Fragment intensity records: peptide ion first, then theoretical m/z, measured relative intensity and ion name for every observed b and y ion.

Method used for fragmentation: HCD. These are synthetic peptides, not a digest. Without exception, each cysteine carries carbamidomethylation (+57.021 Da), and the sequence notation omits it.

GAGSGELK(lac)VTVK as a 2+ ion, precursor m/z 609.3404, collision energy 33
129.066	46	b2
147.113	44	y1
186.087	27	b3
246.181	20	y2
273.119	16	b4
330.141	3	b5
347.229	66	y3
380.252	9	y6++
446.297	58	y4
459.183	4	b6
473.284	3	y8++
516.800	5	y9++
572.267	3	b7
646.413	92	y5
759.497	99	y6
871.452	2	b9
888.540	37	y7
945.562	100	y8
1032.594	28	y9
1089.615	48	y10

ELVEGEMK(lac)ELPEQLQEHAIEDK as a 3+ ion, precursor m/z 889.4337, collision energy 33
147.113	15	y1
243.134	75	b2
262.140	19	y2
342.202	14	b3
391.182	15	y3
471.245	3	b4
504.266	13	y4
528.266	2	b5
575.304	18	y5
605.807	4	y10++
657.309	4	b6
670.328	3	y11++
712.362	20	y6
718.854	43	y12++
775.396	17	y13++
788.349	2	b7
839.918	5	y14++
841.405	15	y7
939.976	7	y15++
969.464	13	y8
988.466	4	b8
1005.496	5	y16++
1082.548	13	y9
1117.508	2	b9
1163.049	4	y19++
1210.606	11	y10
1212.584	3	y20++
1339.649	10	y11
1436.702	100	y12
1549.786	18	y13
1678.828	9	y14

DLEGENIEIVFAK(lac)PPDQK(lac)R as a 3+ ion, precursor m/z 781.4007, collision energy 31
175.119	9	y1
229.118	15	b2
358.190	9	y5++
406.717	55	y6++
503.294	10	y3
506.775	2	y7++
542.293	2	y8++
544.225	4	b5
615.828	1	y9++
618.321	4	y4
658.268	3	b6
665.362	1	y10++
715.373	22	y5
721.904	1	y11++
771.352	9	b7
812.426	100	y6
814.414	8	b14++
900.395	7	b8
920.454	1	b16++
964.510	1	y15++
984.483	1	b17++
1012.542	6	y7
1013.479	8	b9
1083.579	7	y8
1112.547	3	b10
1230.648	2	y9
1259.615	2	b11
1329.716	1	y10
1330.652	1	b12
1442.800	1	y11
1530.769	1	b13
1571.843	1	y12
1684.927	1	y13

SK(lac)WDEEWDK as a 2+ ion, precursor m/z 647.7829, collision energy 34
147.113	43	y1
262.140	27	y2
288.155	60	b2
448.219	47	y3
474.235	7	b3
577.262	15	y4
706.304	33	y5
718.304	4	b5
821.331	44	y6
1007.411	100	y7
1148.453	4	b8

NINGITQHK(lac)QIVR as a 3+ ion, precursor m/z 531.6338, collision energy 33
175.119	57	y1
228.134	19	b2
274.187	23	y2
342.177	2	b3
387.271	17	y3
426.756	36	y6++
490.785	9	y7++
515.330	35	y4
541.309	78	y8++
597.851	18	y9++
613.330	2	b6
626.362	61	y10++
715.446	69	y5
852.505	100	y6
980.564	41	y7
1081.611	47	y8
1251.717	4	y10

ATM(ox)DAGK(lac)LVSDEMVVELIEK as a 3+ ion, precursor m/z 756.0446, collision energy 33
147.113	30	y1
173.092	8	b2
276.155	35	y2
320.127	5	b3
382.168	14	b7++
389.239	31	y3
435.154	17	b4
438.710	5	b8++
502.324	41	y4
506.192	27	b5
563.213	10	b6
631.366	48	y5
653.795	3	b12++
730.435	100	y6
763.329	68	b7
829.503	75	y7
876.413	46	b8
960.543	46	y8
975.482	18	b9
1062.514	4	b10
1089.586	23	y9
1177.541	4	b11
1204.613	28	y10
1291.645	75	y11
1306.583	15	b12
1390.713	10	y12

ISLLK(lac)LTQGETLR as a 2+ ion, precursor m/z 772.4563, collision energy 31
175.119	75	y1
201.123	33	b2
288.203	10	y2
314.207	72	b3
389.251	11	y3
427.292	36	b4
518.293	4	y4
559.314	14	y9++
575.315	32	y5
615.856	4	y10++
627.408	11	b5
703.373	27	y6
715.914	1	y12++
740.492	3	b6
804.421	97	y7
917.505	100	y8
1117.621	79	y9
1230.705	19	y10
1343.789	2	y11
1369.794	1	b12
1430.821	3	y12

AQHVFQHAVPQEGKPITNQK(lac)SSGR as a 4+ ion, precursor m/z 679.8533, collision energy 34
175.119	11	y1
200.103	11	b2
232.140	1	y2
319.172	5	y3
337.162	18	b3
367.693	1	y6++
406.204	17	y4
424.712	46	b7++
424.715	46	y7++
436.230	11	b4
460.230	67	b8++
475.239	2	y8++
509.764	16	b9++
566.964	15	y15+++
580.307	10	y10++
583.299	15	b5
606.321	14	y5
622.320	1	b11++
644.354	3	y11++
672.865	4	y12++
711.357	14	b6
734.379	10	y6
737.386	10	y13++
801.416	7	y14++
839.770	4	y22+++
848.416	18	b7
848.422	18	y7
849.942	81	y15++
899.476	7	y16++
919.453	16	b8
934.992	2	b17++
934.995	2	y17++
949.470	30	y8
1003.524	3	y18++
1018.522	16	b9
1062.554	7	y9
1159.607	100	y10
1287.702	3	y11
1344.723	10	y12
1473.766	6	y13
1698.877	2	y15